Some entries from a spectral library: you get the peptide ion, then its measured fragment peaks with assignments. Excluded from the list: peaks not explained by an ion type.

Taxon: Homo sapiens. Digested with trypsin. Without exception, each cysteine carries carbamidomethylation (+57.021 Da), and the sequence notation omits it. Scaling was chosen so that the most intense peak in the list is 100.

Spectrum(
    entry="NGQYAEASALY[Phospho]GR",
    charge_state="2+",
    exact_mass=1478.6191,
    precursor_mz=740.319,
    moz=np.array([300.131, 446.165, 463.196, 475.170, 534.231, 588.257, 646.268, 654.784, 659.293, 663.275, 746.324, 817.364, 928.391, 946.404, 1017.439, 1180.503, 1479.627]),
    ab=np.array([12, 9, 27, 14, 8, 13, 10, 11, 17, 8, 41, 100, 9, 52, 50, 41, 36]),
    ann=["b3", "b4-NH3", "b4", "y3", "b5", "y4", "y11-NH3²⁺", "y11²⁺", "y5", "b6", "y6", "y7", "y8-H2O", "y8", "y9", "y10", "p"]
)
Estimated probability: 99%

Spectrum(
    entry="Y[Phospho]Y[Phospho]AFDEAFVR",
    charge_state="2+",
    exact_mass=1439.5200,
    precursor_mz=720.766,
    moz=np.array([421.263, 487.067, 492.294, 558.107, 621.336, 705.176, 736.371, 883.444, 954.478, 1167.371, 1197.488]),
    ab=np.array([26, 38, 10, 33, 100, 19, 67, 57, 21, 9, 20]),
    ann=["y3", "b2", "y4", "b3", "y5", "b4", "y6", "y7", "y8", "b8", "y9"]
)
Estimated probability: 99%

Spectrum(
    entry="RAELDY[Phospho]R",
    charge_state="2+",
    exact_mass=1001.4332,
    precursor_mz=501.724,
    moz=np.array([418.149, 492.719, 533.185, 568.267, 585.302, 646.256, 757.286, 846.341, 1002.442]),
    ab=np.array([17, 2, 2, 7, 28, 2, 3, 5, 100]),
    ann=["y2", "p-H2O²⁺", "y3", "b5-NH3", "b5", "y4", "y5-H2O", "y6", "p"]
)
Estimated probability: 99%